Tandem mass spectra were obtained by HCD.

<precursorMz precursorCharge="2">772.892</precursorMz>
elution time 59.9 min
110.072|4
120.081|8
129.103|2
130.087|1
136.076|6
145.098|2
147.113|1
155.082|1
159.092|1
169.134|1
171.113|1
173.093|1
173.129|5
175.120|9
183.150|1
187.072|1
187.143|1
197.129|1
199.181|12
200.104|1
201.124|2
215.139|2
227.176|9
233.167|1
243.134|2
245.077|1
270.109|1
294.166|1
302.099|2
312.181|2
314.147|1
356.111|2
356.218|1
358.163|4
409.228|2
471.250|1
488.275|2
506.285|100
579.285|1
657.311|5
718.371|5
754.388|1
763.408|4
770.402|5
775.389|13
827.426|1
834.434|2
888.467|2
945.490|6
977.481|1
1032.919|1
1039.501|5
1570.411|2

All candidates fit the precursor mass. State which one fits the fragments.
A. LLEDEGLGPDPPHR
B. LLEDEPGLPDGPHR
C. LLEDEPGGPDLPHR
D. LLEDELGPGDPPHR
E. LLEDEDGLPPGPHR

A = LLEDEGLGPDPPHR. Totals of matched b and y ions: 15 for A, 7 for B, 7 for C, 11 for D and 7 for E.

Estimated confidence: near certain
Ion assignments: {"110.072": "imm. H", "155.082": "int. GP", "171.113": "int. GL", "175.120": "y1+", "187.072": "int. EG", "199.181": "a2+", "215.139": "int. LE-CO", "227.176": "b2+", "243.134": "int. LE", "245.077": "int. ED", "270.109": "int. GPD", "302.099": "int. DEG", "312.181": "y2+", "356.218": "b3+", "358.163": "int. LED", "409.228": "y3+", "471.250": "b4+", "488.275": "y4-H2O+", "506.285": "y4+", "657.311": "b6+", "718.371": "y6+", "770.402": "b7+", "775.389": "y7+", "827.426": "b8+", "888.467": "y8+", "945.490": "y9+", "1039.501": "b10+"}